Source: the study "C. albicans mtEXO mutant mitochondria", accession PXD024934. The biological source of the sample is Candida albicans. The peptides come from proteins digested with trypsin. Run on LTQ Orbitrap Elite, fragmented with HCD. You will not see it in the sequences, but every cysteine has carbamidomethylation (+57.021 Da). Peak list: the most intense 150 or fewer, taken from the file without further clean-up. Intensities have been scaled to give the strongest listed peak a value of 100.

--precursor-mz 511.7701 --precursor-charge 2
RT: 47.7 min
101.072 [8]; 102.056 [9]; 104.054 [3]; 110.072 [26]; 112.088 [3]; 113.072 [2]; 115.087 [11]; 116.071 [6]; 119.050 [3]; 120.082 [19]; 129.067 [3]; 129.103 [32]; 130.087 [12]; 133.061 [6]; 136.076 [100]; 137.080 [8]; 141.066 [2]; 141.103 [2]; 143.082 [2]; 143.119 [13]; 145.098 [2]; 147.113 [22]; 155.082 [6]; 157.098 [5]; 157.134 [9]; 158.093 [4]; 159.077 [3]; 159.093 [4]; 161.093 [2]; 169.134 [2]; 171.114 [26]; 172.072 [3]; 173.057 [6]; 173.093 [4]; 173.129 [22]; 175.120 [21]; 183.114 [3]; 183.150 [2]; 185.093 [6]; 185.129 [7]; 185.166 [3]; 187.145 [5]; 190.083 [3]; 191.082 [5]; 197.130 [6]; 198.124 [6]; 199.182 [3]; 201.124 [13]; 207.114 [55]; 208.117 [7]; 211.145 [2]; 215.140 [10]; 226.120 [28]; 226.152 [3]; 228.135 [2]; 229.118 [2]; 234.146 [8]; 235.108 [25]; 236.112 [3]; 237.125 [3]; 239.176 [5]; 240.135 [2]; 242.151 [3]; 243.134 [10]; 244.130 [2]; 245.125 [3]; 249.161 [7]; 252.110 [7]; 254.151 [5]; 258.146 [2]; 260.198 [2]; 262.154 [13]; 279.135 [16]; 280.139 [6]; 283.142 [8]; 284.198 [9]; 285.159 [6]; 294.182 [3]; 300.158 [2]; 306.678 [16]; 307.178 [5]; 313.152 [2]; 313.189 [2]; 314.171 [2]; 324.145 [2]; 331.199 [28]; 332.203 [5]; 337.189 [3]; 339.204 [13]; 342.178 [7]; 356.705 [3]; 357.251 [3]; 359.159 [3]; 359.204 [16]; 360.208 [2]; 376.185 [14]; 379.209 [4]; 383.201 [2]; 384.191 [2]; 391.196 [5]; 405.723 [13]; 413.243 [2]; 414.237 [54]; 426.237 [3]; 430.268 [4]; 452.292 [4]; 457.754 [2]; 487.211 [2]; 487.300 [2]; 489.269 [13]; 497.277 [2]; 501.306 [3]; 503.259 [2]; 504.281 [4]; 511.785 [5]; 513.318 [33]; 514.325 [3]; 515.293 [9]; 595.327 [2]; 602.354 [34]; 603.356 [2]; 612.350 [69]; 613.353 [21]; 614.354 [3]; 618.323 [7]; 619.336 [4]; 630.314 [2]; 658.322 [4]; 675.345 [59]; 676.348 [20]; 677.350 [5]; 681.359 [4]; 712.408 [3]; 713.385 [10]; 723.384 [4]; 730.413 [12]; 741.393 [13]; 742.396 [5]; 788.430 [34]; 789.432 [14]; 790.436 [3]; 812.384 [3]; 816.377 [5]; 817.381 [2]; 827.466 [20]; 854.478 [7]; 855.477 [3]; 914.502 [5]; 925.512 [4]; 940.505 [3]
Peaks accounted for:
102.056  immonium E
112.088  immonium R-17
136.076  immonium Y
137.080  immonium Y+i
158.093  y1-17
175.120  y1
207.114  a2
208.117  a2+i
235.108  b2
236.112  b2+i
244.130  y4-17^2
245.125  y2-17
262.154  y2
285.159  internal IGN
391.196  y3
503.259  precursor-17^2
504.281  y4
618.323  y5
658.322  y6-17
675.345  y6
676.348  y6+i
677.350  y6+2i
788.430  y7
789.432  y7+i
790.436  y7+2i
Peptide: AYIGNLESR
Match probability: 99%
Precursor error: +6.2 ppm | Matched intensity: 29% | Cleavages seen: 7 of 8 | Protein's organism: Candida albicans | Measured neutral mass: 1021.526 Da | Termini: one end was not made by the enzyme